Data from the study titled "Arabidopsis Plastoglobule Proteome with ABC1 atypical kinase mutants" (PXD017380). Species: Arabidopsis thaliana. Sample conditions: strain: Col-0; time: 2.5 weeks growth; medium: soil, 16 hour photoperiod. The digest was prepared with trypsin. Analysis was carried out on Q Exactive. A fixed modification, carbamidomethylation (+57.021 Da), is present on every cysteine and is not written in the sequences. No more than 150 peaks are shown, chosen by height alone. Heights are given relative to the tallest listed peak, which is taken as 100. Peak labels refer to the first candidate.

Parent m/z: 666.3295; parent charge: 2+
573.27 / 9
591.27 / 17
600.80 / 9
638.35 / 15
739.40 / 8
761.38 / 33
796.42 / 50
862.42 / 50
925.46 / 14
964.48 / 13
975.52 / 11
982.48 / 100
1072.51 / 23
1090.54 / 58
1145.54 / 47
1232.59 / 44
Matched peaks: y6 = 638.35, y7 +T = 739.40, y8 +G = 796.42, y9 +E = 925.46, y10 +G = 982.48, y11 +Y = 1145.54, y11²⁺ = 573.27, y12 +S = 1232.59, y10-H2O = 964.48
First choice: VSYGEGTFGTVSK
Confidence: very high, 99%
Mods: none
Molecular formula: C59H90N14O21
Calculated monoisotopic mass: 1330.6405 Da
Explained intensity: 60%
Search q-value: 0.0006
Observed mass: 1330.644 Da
Probably mixed in: IQDLTGLSGEGNK, charge 2, m/z 666.35; its peaks: y6 = 591.27, y8 = 761.38, y9 = 862.42, y10 = 975.52, y11 = 1090.54